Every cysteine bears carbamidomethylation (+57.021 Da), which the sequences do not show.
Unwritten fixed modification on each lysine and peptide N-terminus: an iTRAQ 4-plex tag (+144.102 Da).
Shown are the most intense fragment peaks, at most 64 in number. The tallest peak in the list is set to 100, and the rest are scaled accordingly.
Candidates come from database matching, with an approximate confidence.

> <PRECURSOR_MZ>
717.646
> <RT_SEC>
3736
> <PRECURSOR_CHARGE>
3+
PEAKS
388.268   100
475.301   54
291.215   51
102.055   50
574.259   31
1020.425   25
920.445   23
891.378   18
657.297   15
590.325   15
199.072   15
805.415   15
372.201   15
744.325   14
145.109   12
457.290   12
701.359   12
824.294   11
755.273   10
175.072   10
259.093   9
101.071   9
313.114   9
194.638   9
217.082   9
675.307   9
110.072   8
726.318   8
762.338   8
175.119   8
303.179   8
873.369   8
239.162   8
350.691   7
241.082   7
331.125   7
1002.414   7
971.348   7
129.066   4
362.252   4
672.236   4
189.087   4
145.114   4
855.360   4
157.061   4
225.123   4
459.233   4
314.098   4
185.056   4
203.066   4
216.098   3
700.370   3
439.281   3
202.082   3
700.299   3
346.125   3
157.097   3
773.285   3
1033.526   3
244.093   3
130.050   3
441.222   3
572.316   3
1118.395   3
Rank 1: SAS(ph)SDTSEELNSQDSPK with an M+1 precursor
Match confidence: 90%
Close rivals: none found
PTMs: phosphorylation on S3
Calculated mass: 2148.9304 Da
Precursor neutral mass: 2149.916 Da (M+1 peak)
Order not fixed by the main ion series: S1-A2, S3-D5, S7-E9, L10-N11, S12-Q13
Peak labels:
  101.07 imm Q
  102.06 imm E
  145.11 intact tag
  175.07 internal SD-CO
  185.06 internal SD-H2O
  189.09 internal TS
  194.64 y2++
  199.07 internal DT-H2O
  202.08 internal NS
  203.07 internal SD
  216.10 internal SQ
  217.08 internal DT
  241.08 internal EE-H2O
  244.09 internal QD
  259.09 internal EE
  291.22 y1+
  303.18 b2+
  313.11 internal SQD-H2O
  331.13 internal SQD
  346.13 internal SEE
  350.69 y5-H2O++
  372.20 b3-H3PO4+
  388.27 y2+
  457.29 y3-H2O+
  459.23 b4-H3PO4+
  475.30 y3+
  572.32 y4-H2O+
  574.26 b5-H3PO4+
  590.33 y4+
  672.24 b5+
  675.31 b6-H3PO4+
  700.37 y5-H2O+
  701.36 y5-NH3+
  755.27 b6-H2O+
  762.34 b7-H3PO4+
  773.29 b6+
  805.42 y6+
  891.38 b8-H3PO4+
  971.35 b8-H2O+
  1020.43 b9-H3PO4+
  1118.40 b9+

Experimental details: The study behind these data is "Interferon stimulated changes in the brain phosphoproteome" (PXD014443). In terms of species, the sample is from Mus musculus. The sample: material: primary astrocytes; extract: singly phosphorylated peptides; fraction: 2. Digestion of the proteins employed trypsin. The instrument in this experiment was Q Exactive.